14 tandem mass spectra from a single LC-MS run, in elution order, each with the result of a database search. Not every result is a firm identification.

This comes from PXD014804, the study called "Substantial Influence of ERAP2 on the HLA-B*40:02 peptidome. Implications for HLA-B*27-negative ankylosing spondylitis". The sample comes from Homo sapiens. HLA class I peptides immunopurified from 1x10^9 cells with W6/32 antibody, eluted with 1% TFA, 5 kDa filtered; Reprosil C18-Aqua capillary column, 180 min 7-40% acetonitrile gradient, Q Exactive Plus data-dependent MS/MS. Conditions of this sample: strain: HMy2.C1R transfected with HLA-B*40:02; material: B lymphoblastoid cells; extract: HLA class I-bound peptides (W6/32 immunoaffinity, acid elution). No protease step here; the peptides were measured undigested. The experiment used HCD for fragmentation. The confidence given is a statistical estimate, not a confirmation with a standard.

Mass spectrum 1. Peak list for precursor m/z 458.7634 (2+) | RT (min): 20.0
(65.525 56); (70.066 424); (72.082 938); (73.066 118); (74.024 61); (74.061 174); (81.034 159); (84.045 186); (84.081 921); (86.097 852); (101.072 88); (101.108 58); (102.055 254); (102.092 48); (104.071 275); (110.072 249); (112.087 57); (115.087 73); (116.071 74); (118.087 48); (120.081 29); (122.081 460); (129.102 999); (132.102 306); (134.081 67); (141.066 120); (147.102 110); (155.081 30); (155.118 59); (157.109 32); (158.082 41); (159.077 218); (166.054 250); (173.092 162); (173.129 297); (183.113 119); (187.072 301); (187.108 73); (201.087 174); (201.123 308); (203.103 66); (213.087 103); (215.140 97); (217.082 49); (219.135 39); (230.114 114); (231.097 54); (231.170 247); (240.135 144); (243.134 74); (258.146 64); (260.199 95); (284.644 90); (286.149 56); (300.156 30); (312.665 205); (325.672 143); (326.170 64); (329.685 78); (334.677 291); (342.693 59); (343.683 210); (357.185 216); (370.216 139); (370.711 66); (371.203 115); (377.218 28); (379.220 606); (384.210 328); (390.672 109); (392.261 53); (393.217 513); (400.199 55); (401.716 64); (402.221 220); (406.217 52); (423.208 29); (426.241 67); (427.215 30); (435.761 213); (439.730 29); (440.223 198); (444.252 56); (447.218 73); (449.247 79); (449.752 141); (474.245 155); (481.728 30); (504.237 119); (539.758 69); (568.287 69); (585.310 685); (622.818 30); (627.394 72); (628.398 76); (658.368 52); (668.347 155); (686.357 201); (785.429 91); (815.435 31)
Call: RENGKTVI, fair, 80%
Annotated peaks:
* 132.102 = y1
* 231.170 = y2
* 286.149 = b2
* 585.310 = b5
* 686.357 = b6
* 343.683 = b6^2
* 785.429 = b7
* 393.217 = b7^2
* 568.287 = b5-17
* 284.644 = b5-17^2
* 668.347 = b6-18
* 334.677 = b6-18^2
* 384.210 = b7-18^2
* 658.368 = a6
* 72.082 = immonium V
* 74.061 = immonium T
* 84.045 = immonium E-18
* 84.081 = immonium K-17
* 86.097 = immonium L/I
* 101.108 = immonium K
* 102.055 = immonium E
* 112.087 = immonium R-17

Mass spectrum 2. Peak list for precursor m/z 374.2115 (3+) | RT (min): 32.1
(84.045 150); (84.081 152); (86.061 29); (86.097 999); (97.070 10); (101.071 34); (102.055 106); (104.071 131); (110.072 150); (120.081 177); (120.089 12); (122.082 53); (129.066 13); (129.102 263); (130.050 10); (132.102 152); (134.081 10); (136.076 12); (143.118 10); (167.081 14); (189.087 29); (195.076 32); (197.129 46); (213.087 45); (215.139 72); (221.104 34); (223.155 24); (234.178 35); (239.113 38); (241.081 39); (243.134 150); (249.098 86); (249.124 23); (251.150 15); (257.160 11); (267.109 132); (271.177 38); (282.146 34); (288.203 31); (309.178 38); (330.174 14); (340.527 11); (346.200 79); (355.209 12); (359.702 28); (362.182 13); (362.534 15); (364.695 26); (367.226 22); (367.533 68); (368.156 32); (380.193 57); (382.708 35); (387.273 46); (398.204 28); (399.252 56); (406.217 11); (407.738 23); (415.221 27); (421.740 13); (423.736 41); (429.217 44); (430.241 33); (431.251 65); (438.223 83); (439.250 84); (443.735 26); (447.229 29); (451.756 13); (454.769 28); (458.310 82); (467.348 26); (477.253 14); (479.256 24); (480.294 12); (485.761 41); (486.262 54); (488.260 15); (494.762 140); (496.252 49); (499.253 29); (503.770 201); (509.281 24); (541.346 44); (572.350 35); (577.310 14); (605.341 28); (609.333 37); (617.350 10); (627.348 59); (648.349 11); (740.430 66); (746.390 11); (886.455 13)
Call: unknown

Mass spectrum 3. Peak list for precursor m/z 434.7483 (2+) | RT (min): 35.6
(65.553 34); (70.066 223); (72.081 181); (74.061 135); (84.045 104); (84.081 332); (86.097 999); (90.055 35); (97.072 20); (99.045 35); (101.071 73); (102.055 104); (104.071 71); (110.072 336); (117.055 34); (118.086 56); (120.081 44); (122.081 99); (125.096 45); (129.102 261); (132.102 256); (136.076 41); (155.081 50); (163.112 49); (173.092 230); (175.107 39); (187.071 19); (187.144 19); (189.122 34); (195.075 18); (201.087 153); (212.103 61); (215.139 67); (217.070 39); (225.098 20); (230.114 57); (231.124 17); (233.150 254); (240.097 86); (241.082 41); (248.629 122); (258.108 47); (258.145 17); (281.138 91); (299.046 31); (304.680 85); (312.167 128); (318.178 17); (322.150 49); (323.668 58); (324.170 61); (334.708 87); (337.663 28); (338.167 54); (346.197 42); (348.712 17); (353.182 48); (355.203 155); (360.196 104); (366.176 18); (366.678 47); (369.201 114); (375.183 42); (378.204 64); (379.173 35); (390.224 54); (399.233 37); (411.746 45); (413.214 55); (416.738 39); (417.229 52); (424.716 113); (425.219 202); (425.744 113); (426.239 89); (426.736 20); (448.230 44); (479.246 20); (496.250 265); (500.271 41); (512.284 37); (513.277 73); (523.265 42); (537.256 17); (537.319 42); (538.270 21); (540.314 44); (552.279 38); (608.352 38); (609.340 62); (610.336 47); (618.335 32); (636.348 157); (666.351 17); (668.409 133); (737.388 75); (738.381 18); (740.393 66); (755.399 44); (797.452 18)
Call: AEKHGLTL, good, 85%
Annotated peaks:
* 132.102 = y1
* 233.150 = y2
* 540.314 = y5
* 668.409 = y6
* 334.708 = y6^2
* 797.452 = y7
* 399.233 = y7^2
* 201.087 = b2
* 523.265 = b5
* 636.348 = b6
* 737.388 = b7
* 369.201 = b7^2
* 215.139 = y2-18
* 390.224 = y7-18^2
* 448.230 = b4-18
* 618.335 = b6-18
* 360.196 = b7-18^2
* 173.092 = a2
* 608.352 = a6
* 425.744 = precursor-18^2
* 426.239 = precursor-17^2
* 258.145 = int EK
* 74.061 = immonium T
* 84.045 = immonium E-18
* 84.081 = immonium K-17
* 86.097 = immonium L/I
* 102.055 = immonium E
* 110.072 = immonium H

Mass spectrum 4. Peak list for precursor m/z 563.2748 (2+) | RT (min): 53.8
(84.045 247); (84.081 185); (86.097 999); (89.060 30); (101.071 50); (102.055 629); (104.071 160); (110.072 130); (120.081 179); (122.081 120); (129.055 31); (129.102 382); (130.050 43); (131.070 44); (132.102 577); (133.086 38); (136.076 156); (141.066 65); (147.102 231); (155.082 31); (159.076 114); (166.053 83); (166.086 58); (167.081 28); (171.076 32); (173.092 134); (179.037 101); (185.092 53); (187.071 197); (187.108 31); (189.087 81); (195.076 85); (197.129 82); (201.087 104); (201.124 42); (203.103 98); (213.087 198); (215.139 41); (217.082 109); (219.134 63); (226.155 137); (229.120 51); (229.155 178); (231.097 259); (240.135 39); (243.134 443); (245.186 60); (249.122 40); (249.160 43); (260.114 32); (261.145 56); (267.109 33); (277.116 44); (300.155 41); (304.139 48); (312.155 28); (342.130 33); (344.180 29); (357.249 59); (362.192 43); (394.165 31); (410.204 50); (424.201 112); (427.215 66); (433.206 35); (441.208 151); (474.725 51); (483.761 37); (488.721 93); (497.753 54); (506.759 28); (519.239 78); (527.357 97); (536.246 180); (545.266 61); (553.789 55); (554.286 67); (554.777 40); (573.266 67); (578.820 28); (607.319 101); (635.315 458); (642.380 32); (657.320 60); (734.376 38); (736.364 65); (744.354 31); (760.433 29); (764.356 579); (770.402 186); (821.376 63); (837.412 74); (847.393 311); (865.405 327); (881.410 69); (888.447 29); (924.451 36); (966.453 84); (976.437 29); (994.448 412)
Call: RESYVETEL, good, 90%
Annotated peaks:
* 132.102 = y1
* 261.145 = y2
* 362.192 = y3
* 536.246 = b4
* 635.315 = b5
* 764.356 = b6
* 865.405 = b7
* 433.206 = b7^2
* 994.448 = b8
* 243.134 = y2-18
* 344.180 = y3-18
* 260.114 = b4-17^2
* 847.393 = b7-18
* 424.201 = b7-18^2
* 976.437 = b8-18
* 488.721 = b8-18^2
* 607.319 = a5
* 736.364 = a6
* 837.412 = a7
* 966.453 = a8
* 189.087 = int ES-28
* 201.124 = int VE-28
* 203.103 = int ET-28
* 213.087 = int ET-18
* 217.082 = int ES
* 229.120 = int VE
* 231.097 = int ET
* 84.045 = immonium E-18
* 86.097 = immonium L/I
* 102.055 = immonium E
* 136.076 = immonium Y

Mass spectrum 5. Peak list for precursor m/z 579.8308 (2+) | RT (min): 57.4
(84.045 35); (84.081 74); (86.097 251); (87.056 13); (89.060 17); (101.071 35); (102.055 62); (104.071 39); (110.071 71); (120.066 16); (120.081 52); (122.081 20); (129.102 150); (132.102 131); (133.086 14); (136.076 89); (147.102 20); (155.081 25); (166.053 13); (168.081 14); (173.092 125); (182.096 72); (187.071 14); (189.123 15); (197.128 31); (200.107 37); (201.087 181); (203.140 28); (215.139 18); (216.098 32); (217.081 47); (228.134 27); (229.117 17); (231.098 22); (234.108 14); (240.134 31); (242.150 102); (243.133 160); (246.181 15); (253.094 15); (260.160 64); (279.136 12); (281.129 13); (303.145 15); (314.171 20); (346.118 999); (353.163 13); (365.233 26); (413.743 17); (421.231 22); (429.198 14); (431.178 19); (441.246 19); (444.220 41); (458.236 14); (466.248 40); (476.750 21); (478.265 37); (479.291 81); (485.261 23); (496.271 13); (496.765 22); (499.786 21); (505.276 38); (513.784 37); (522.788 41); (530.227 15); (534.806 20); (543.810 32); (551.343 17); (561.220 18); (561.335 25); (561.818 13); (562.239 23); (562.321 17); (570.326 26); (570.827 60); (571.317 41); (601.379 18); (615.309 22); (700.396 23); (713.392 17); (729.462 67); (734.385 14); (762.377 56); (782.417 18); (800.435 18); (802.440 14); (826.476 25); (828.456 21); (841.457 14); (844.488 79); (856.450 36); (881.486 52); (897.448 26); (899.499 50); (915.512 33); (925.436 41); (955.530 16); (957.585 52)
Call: unknown

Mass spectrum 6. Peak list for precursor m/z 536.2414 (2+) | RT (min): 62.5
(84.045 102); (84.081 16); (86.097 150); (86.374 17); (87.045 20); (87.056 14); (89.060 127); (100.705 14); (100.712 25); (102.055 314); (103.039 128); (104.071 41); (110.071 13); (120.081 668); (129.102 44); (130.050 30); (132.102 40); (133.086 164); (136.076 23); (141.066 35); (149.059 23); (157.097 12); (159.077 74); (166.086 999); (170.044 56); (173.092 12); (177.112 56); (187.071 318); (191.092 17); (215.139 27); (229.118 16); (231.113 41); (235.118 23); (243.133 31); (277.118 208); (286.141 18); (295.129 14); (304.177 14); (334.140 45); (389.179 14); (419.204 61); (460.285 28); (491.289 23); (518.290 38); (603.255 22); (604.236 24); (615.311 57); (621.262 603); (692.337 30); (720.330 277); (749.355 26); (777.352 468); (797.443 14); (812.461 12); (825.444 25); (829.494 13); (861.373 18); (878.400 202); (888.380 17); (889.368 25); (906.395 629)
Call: RFDSDVGEF, good, 95%
Annotated peaks:
* 166.086 = y1
* 295.129 = y2
* 304.177 = b2
* 419.204 = b3
* 621.262 = b5
* 720.330 = b6
* 777.352 = b7
* 389.179 = b7^2
* 906.395 = b8
* 277.118 = y2-18
* 334.140 = y3-18
* 603.255 = b5-18
* 604.236 = b5-17
* 888.380 = b8-18
* 889.368 = b8-17
* 692.337 = a6
* 749.355 = a7
* 878.400 = a8
* 129.102 = int VG-28
* 157.097 = int VG
* 159.077 = int GE-28
* 187.071 = int GE
* 286.141 = int VGE
* 84.045 = immonium E-18
* 102.055 = immonium E
* 120.081 = immonium F

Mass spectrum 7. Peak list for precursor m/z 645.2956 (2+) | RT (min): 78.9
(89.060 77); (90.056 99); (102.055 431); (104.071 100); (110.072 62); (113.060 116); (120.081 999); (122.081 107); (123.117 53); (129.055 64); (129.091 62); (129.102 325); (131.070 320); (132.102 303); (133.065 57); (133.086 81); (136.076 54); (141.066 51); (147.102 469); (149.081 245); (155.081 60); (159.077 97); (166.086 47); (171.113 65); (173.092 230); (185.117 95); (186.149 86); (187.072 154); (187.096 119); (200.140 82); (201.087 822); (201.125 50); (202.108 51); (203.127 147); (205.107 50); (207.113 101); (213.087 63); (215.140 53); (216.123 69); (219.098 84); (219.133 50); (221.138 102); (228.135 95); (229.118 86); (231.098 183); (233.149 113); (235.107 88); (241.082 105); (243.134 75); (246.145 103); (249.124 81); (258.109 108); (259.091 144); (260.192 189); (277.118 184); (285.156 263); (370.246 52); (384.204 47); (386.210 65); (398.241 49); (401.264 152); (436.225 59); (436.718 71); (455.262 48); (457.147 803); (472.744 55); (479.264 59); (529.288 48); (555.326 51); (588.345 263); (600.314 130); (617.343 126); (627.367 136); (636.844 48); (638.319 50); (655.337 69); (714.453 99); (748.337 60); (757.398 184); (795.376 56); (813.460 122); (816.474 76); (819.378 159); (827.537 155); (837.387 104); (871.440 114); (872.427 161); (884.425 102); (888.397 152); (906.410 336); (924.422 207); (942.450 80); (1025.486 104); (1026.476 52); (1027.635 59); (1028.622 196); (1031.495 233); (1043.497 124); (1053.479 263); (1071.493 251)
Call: EEFGRFASFEA, good, 95%
Annotated peaks:
* 90.056 = y1
* 219.098 = y2
* 884.425 = y8
* 1031.495 = y9
* 259.091 = b2
* 837.387 = b7
* 924.422 = b8
* 1071.493 = b9
* 201.087 = y2-18
* 241.082 = b2-18
* 748.337 = b6-18
* 819.378 = b7-18
* 906.410 = b8-18
* 1053.479 = b9-18
* 102.055 = a1
* 231.098 = a2
* 1043.497 = a9
* 120.081 = immonium F

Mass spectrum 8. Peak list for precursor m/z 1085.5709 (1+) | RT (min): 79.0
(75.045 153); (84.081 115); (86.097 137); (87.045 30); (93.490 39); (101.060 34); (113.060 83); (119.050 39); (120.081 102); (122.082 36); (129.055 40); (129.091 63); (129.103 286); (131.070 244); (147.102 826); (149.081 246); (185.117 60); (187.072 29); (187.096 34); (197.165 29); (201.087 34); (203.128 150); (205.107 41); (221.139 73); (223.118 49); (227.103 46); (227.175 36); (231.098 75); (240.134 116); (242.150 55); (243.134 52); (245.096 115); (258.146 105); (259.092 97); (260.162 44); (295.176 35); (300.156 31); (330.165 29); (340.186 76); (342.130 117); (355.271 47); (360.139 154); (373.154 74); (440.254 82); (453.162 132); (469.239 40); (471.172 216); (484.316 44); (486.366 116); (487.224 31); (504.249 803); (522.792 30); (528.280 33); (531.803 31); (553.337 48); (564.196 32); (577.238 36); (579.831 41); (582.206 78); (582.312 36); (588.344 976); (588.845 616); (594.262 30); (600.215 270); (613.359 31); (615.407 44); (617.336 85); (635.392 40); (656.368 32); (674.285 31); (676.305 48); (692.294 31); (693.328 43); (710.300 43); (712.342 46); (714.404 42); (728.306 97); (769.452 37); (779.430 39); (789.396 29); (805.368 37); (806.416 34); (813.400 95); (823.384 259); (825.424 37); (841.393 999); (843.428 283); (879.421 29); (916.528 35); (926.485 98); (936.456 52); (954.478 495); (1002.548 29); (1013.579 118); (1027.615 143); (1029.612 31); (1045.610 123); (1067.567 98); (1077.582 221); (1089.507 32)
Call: (-17.03)-QETEEKILL, good, 95%
Annotated peaks:
* 486.366 = y4
* 615.407 = y5
* 342.130 = b3
* 471.172 = b4
* 600.215 = b5
* 728.306 = b6
* 841.393 = b7
* 954.478 = b8
* 227.175 = y2-18
* 453.162 = b4-18
* 582.206 = b5-18
* 710.300 = b6-18
* 823.384 = b7-18
* 813.400 = a7
* 926.485 = a8
* 1067.567 = precursor-18
* 355.271 = int KIL
* 360.139 = int ETE
* 484.316 = int EKIL
* 84.081 = immonium K-17
* 86.097 = immonium L/I
Probably mixed in: IEPELPM(+15.99)QL (1+), giving b2 243.134, y2 260.162, b3 340.186, y4 504.249, b5 582.312, y5 617.336, y7 843.428

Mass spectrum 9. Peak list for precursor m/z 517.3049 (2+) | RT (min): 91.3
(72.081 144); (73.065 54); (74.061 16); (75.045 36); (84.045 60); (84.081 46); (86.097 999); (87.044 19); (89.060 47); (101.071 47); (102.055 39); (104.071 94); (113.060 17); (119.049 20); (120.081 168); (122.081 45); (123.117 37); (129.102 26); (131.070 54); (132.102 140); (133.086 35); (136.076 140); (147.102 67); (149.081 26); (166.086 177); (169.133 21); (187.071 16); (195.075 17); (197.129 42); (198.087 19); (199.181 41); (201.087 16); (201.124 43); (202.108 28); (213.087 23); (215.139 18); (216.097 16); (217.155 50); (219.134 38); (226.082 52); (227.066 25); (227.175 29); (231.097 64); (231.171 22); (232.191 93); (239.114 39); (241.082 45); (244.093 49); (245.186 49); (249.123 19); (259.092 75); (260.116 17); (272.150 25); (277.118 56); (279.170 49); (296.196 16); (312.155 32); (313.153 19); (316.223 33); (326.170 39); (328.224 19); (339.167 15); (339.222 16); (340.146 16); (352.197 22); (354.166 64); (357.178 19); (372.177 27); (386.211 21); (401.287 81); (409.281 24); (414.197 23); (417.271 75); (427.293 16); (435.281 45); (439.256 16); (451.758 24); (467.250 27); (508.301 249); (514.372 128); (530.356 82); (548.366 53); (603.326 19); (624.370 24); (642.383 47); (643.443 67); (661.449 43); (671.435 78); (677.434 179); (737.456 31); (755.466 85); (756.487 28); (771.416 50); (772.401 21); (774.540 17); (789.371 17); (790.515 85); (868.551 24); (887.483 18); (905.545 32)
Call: QDIYLRLL, good, 95%
Annotated peaks:
* 132.102 = y1
* 245.186 = y2
* 401.287 = y3
* 514.372 = y4
* 677.434 = y5
* 339.222 = y5^2
* 790.515 = y6
* 905.545 = y7
* 244.093 = b2
* 357.178 = b3
* 451.758 = b7^2
* 227.175 = y2-18
* 226.082 = b2-18
* 227.066 = b2-17
* 339.167 = b3-18
* 340.146 = b3-17
* 771.416 = b6-18
* 772.401 = b6-17
* 386.211 = b6-18^2
* 101.071 = a1
* 216.097 = a2
* 508.301 = precursor-18^2
* 84.045 = immonium Q-17
* 86.097 = immonium L/I
* 136.076 = immonium Y

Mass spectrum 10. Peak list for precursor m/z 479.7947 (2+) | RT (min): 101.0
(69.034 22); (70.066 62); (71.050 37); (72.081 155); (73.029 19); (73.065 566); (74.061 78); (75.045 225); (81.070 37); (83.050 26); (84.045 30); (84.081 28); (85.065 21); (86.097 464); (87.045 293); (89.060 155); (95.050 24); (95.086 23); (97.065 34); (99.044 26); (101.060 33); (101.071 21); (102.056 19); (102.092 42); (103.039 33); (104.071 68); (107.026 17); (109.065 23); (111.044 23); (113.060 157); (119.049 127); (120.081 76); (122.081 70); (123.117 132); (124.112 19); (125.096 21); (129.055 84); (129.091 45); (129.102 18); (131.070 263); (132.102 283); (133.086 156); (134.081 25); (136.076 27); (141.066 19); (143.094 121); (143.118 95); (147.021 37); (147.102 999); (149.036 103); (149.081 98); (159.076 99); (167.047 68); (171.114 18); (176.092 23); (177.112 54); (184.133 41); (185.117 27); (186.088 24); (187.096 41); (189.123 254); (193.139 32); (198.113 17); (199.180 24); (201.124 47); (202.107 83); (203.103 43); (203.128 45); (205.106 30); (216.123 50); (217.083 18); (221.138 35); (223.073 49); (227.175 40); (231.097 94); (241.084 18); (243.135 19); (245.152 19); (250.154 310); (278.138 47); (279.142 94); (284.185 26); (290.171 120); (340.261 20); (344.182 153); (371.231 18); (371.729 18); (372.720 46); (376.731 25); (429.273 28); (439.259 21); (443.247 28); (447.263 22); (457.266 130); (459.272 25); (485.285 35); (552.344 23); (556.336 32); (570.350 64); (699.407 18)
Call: no peptide assigned

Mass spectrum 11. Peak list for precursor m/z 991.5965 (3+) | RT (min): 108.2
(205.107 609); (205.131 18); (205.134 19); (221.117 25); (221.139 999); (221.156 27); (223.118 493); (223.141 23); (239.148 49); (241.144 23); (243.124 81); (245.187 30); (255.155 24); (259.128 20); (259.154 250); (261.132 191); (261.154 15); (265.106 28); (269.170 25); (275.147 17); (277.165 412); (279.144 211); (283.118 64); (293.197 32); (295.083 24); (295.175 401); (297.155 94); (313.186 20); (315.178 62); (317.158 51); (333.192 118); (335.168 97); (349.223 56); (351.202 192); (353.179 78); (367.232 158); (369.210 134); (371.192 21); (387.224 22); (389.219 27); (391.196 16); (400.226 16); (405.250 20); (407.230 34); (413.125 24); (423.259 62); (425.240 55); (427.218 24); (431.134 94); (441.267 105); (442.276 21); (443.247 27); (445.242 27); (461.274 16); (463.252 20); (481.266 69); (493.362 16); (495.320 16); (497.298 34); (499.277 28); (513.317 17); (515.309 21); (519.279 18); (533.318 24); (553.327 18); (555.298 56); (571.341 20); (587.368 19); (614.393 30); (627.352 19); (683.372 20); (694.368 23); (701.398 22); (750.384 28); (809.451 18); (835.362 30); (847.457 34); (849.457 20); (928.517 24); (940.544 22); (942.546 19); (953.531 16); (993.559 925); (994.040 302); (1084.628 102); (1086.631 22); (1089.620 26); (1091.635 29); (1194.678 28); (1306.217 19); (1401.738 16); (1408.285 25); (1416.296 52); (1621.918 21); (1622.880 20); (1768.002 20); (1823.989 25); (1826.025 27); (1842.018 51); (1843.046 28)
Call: none found

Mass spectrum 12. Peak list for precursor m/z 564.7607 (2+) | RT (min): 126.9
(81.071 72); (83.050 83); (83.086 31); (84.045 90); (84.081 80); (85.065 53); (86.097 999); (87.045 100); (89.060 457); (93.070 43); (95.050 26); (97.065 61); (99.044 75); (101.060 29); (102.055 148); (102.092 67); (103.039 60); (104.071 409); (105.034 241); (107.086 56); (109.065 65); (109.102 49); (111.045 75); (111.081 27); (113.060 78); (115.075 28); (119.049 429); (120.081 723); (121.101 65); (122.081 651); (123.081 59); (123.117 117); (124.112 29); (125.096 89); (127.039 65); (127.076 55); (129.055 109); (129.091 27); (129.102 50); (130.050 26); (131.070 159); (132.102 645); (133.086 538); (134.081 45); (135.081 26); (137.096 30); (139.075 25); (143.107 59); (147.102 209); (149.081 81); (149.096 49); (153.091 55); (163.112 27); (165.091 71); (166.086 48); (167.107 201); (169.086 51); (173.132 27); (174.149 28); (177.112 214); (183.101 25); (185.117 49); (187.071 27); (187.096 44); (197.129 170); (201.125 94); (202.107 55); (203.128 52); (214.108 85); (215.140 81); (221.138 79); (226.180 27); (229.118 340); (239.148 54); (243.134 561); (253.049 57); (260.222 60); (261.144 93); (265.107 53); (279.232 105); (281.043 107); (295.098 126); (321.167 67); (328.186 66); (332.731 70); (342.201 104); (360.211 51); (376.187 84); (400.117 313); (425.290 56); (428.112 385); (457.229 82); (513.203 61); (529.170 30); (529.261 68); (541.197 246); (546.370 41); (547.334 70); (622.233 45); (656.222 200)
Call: unassigned

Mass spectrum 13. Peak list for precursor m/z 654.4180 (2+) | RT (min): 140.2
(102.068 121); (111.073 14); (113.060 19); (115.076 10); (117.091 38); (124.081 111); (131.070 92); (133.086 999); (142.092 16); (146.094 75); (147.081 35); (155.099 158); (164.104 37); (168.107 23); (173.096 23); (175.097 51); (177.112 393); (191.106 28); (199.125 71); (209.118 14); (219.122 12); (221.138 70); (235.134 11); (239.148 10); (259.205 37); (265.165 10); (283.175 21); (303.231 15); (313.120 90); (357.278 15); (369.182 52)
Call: unassigned

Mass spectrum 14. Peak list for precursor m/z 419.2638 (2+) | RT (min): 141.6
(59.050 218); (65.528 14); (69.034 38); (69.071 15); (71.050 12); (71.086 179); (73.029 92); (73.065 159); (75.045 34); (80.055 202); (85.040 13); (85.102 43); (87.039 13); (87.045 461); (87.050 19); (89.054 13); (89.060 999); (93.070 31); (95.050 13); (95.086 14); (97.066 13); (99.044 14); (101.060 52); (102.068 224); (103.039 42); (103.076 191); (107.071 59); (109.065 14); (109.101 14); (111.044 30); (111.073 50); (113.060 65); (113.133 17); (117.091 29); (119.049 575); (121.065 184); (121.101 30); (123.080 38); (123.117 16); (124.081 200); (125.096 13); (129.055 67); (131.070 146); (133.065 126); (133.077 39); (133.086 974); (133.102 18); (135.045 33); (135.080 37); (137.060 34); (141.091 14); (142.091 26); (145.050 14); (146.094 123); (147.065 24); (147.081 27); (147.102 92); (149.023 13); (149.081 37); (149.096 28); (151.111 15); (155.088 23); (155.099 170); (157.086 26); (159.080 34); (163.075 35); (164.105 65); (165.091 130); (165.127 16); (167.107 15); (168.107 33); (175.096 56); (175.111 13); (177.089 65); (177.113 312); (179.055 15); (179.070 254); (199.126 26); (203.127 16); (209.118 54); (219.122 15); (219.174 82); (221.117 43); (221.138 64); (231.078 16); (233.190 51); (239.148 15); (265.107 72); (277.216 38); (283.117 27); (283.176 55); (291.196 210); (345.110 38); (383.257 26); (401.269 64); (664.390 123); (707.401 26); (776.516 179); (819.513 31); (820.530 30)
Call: unidentified